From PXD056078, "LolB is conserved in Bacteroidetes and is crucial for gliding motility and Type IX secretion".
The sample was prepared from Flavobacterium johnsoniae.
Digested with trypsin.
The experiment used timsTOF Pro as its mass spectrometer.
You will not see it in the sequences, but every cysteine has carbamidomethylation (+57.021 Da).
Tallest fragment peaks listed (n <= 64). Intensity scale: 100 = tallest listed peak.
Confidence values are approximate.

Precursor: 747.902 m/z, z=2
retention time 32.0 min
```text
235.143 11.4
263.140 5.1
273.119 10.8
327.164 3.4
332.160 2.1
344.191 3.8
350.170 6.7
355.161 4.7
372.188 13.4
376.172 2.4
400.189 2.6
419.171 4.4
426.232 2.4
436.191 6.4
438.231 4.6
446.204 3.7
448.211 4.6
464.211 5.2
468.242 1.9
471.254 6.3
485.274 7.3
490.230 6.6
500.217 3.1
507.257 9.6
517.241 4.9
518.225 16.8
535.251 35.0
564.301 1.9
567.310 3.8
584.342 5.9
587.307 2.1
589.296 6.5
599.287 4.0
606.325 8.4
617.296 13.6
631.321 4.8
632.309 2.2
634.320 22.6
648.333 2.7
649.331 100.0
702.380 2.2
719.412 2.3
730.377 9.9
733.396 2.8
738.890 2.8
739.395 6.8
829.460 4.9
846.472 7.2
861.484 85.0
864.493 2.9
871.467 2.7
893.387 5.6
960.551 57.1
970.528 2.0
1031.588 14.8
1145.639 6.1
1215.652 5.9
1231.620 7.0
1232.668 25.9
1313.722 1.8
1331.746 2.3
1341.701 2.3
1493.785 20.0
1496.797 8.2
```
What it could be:
* YVSNAVIVPNYGAK | almost certain
Calculated mass: 1493.7878 Da
Bonds covered: 8 of 13
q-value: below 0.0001
Protein: Ferredoxin subunit of nitrite reductase or a ring-hydroxylating dioxygenase (SAMN05444388_101341, A0A1M5GBM2)
Position in protein: 50-63
Taxon: Flavobacterium johnsoniae
Precursor neutral mass: 1493.789 Da
Residues the ladder does not order: I7-V8, P9-N10, Y11-K14
Peak labels:
```text
235.143 11.4 <a2+>
263.140 5.1 <b2+>
273.119 10.8 <int. SNA>
327.164 3.4 <none>
332.160 2.1 <b3-H2O+>
344.191 3.8 <none>
350.170 6.7 <b3+>
355.161 4.7 <none>
372.188 13.4 <int. VSNA>
376.172 2.4 <none>
400.189 2.6 <none>
419.171 4.4 <none>
426.232 2.4 <none>
436.191 6.4 <none>
438.231 4.6 <y4+>
446.204 3.7 <b4-H2O+>
448.211 4.6 <none>
464.211 5.2 <b4+>
468.242 1.9 <none>
471.254 6.3 <none>
485.274 7.3 <none>
490.230 6.6 <none>
500.217 3.1 <none>
507.257 9.6 <a5+>
517.241 4.9 <b5-H2O+>
518.225 16.8 <b5-NH3+>
535.251 35.0 <b5+>
564.301 1.9 <none>
567.310 3.8 <none>
584.342 5.9 <none>
587.307 2.1 <none>
589.296 6.5 <none>
599.287 4.0 <none>
606.325 8.4 <a6+>
617.296 13.6 <b6-NH3+>
631.321 4.8 <none>
632.309 2.2 <y6-NH3+>
634.320 22.6 <b6+>
648.333 2.7 <none>
649.331 100.0 <y6+>
702.380 2.2 <none>
719.412 2.3 <none>
730.377 9.9 <b7-NH3+>
733.396 2.8 <none>
738.890 2.8 <prec-H2O++>
739.395 6.8 <prec-NH3++>
829.460 4.9 <none>
846.472 7.2 <b8+>
861.484 85.0 <y8+>
864.493 2.9 <none>
871.467 2.7 <none>
893.387 5.6 <none>
960.551 57.1 <y9+>
970.528 2.0 <none>
1031.588 14.8 <y10+>
1145.639 6.1 <y11+>
1215.652 5.9 <y12-NH3+>
1231.620 7.0 <none>
1232.668 25.9 <y12+>
1313.722 1.8 <y13-H2O+>
1331.746 2.3 <y13+>
1341.701 2.3 <none>
1493.785 20.0 <none>
1496.797 8.2 <none>
```